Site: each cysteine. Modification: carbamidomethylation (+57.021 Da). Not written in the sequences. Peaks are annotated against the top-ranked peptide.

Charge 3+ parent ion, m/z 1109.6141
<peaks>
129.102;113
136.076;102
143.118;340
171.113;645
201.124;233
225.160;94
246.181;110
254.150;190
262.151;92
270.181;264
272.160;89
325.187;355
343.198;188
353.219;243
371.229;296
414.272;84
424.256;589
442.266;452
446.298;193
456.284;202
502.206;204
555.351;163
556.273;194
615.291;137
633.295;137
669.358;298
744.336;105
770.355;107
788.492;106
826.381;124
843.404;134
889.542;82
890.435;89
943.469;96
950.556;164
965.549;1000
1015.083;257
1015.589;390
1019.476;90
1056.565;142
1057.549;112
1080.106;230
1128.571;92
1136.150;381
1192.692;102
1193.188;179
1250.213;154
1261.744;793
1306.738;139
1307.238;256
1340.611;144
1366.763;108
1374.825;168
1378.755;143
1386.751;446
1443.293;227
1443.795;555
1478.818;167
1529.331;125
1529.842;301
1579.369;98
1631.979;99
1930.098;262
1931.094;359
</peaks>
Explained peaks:
m/z 965.549: y17 2+
m/z 1261.744: y11
m/z 171.113: b2
m/z 424.256: b5-H2O
m/z 1443.795: y25 2+ 13C
m/z 442.266: b5
m/z 1386.751: y24 2+
m/z 1015.589: y18 2+ 13C
m/z 1136.150: y20 2+
m/z 1931.094: y17 13C
m/z 143.118: a2
m/z 1529.842: y27 2+ 13C
m/z 669.358: int. PSDQKL
m/z 371.229: b4
m/z 270.181: b3
m/z 1930.098: y17
m/z 1015.083: y18 2+
m/z 1307.238: y23 2+ 13C
m/z 353.219: b4-H2O
m/z 201.124: int. VT
m/z 1443.293: y25 2+
m/z 502.206: int. ICNN
m/z 556.273: int. PSDQK
m/z 446.298: y4
m/z 1193.188: y21 2+ 13C
m/z 1374.825: y12
m/z 1478.818: y26 2+
m/z 950.556: y8
m/z 555.351: b6
m/z 1306.738: y23 2+
m/z 1529.331: y27 2+
m/z 129.102: y1-H2O
m/z 246.181: y2
m/z 1192.692: y21 2+
m/z 136.076: imm Y
m/z 943.469: b9
m/z 272.160: y5-H2O 2+
m/z 414.272: a5
Top candidate: AVVTAICNNILEVPSDQKLPTLYLLDSIVK - 0.99
Modified residues: only the fixed ones
Elemental formula: C150H252N36O46S
Calculated mass: 3325.8207 Da
Matched intensity: 76%
Bond coverage: 15 of 29
Neutral mass: 3325.820 Da
Order not shown by the fragments: A1-V2, L11-E12, P14-K18, P20-L22, Y23-D26, S27-I28, V29-K30

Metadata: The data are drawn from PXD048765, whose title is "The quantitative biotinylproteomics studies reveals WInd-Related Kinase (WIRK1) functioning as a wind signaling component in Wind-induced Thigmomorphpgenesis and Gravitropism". Origin (species): Arabidopsis thaliana. Aerial tissue urea extraction, streptavidin enrichment of biotinylproteins, SDS-PAGE in-gel trypsin digestion, streptavidin enrichment of biotinylpeptides, C18 nanoLC, Orbitrap Fusion Lumos, HCD, data-dependent acquisition. MS instrument: Orbitrap Fusion Lumos.